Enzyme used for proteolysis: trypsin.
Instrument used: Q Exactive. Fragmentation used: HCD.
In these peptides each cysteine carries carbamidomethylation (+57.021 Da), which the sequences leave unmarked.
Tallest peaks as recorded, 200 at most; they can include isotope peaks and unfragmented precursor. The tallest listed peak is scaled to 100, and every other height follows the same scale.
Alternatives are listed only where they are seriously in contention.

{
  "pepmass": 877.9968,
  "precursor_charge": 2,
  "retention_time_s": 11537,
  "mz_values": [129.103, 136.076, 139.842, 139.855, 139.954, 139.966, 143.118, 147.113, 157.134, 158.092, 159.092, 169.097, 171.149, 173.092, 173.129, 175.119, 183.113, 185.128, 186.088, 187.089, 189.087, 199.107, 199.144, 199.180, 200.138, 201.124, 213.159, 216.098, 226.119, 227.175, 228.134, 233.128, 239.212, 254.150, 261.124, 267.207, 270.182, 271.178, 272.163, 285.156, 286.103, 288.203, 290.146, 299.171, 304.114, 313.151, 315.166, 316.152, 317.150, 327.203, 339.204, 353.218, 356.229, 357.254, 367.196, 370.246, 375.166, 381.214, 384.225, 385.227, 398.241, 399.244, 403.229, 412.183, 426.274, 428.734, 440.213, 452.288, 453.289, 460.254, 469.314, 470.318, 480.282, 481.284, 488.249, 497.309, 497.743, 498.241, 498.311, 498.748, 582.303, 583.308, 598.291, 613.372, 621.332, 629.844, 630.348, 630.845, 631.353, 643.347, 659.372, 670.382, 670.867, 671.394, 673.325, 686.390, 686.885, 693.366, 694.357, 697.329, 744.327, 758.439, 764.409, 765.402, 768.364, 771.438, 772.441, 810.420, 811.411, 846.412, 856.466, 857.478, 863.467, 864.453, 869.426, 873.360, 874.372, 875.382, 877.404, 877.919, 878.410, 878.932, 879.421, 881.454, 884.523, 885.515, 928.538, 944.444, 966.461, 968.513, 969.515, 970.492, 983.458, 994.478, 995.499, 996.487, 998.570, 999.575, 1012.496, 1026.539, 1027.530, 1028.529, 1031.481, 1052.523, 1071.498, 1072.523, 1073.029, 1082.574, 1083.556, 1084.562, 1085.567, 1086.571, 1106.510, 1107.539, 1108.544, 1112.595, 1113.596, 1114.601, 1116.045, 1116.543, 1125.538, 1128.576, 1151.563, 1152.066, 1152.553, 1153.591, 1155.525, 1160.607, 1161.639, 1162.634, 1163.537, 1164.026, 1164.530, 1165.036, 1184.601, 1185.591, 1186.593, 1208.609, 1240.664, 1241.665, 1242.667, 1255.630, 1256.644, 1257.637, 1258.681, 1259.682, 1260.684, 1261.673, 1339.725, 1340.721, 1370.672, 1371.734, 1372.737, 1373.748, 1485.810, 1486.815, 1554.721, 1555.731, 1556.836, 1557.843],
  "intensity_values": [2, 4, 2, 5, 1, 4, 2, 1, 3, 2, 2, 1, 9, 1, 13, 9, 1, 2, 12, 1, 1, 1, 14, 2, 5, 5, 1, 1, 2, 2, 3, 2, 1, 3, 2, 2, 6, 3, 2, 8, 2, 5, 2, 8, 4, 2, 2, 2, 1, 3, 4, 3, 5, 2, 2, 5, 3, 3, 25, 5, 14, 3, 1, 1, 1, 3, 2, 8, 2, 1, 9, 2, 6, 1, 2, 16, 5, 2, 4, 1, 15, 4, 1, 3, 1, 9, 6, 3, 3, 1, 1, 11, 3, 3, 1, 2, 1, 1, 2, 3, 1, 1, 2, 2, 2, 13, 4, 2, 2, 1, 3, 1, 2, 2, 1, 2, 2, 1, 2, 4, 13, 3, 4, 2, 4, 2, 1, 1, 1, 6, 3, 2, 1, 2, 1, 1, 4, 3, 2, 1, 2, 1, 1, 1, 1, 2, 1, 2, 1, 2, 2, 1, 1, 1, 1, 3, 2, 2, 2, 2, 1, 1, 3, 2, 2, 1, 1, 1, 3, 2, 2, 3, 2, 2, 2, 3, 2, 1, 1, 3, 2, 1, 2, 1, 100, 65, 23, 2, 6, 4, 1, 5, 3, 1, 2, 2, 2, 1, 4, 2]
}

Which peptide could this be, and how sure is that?
VVANIPYNITGPLLDR
Confidence: 0.99
Also possible: none close

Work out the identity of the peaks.
136.08 imm. Y | 158.09 y1-NH3 | 171.15 a2 | 175.12 y1 | 186.09 int AN | 187.09 int AN 13C | 199.14 b2 | 199.18 int LL-CO | 200.14 int NI-CO | 227.18 int LL | 228.13 int NI | 233.13 int PY-CO | 254.15 int ITG-H2O | 261.12 int PY | 270.18 b3 | 272.16 int ITG | 285.16 int VAN | 290.15 y2 | 299.17 int ANI | 356.23 a4 | 367.20 b4-NH3 | 375.17 int PYN | 384.23 b4 | 385.23 b4 13C | 398.24 int VANI | 399.24 int VANI 13C | 403.23 y3 | 469.31 a5 | 470.32 a5 13C | 480.28 b5-NH3 | 481.28 b5-NH3 13C | 488.25 int NIPY | 497.31 b5 | 498.31 b5 13C | 613.37 y5 | 621.33 y11-NH3²⁺ | 629.84 y11²⁺ | 630.35 y11²⁺ 13C | 630.85 y11²⁺ 13C2 | 631.35 y11²⁺ 13C3 | 686.39 y12²⁺ | 771.44 y7 | 772.44 y7 13C | 884.52 y8 | 998.57 y9 | 999.58 y9 13C | 1240.66 y11-H2O | 1241.67 y11-NH3 | 1242.67 y11-NH3 13C | 1258.68 y11 | 1259.68 y11 13C | 1260.68 y11 13C2 | 1485.81 y13 | 1486.82 y13 13C | 1556.84 y14 | 1557.84 y14 13C

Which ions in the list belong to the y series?
y1, y2, y3, y5, y7, y8, y9, y11, y12, y13 and y14.